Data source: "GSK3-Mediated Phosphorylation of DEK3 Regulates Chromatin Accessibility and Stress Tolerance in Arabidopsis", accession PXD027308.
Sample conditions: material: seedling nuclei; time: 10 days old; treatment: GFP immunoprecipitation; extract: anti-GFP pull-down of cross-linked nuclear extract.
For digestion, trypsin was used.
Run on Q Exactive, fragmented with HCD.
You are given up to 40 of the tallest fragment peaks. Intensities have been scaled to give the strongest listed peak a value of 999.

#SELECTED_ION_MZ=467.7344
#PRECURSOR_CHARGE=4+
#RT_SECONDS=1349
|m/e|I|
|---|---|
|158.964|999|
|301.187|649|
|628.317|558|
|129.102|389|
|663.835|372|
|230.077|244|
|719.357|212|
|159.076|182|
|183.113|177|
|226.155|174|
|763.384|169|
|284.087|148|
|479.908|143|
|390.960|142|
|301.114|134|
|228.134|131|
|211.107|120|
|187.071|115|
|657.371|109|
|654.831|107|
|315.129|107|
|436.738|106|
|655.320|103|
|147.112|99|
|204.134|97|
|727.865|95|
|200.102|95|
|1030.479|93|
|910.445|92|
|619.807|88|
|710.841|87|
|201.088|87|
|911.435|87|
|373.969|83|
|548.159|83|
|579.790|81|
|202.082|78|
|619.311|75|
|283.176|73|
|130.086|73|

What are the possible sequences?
{"LNDAQAPKEEDNNKPGK": "99%"}

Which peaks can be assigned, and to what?
147.112 y1
204.134 y2
301.187 y3
657.371 y6
1030.479 y9
579.790 y10++
628.317 y11++
663.835 y12++
727.865 y13++
763.384 y14++
228.134 b2
129.102 y1-H2O
130.086 y1-NH3
283.176 y3-H2O
619.311 y11-H2O++
619.807 y11-NH3++
654.831 y12-H2O++
655.320 y12-NH3++
719.357 y13-NH3++
211.107 b2-NH3
159.076 DA-CO internal
187.071 DA internal
200.102 AQ internal
202.082 ND-CO internal
226.155 PK internal
230.077 ND internal
301.114 NDA internal
315.129 DAQ internal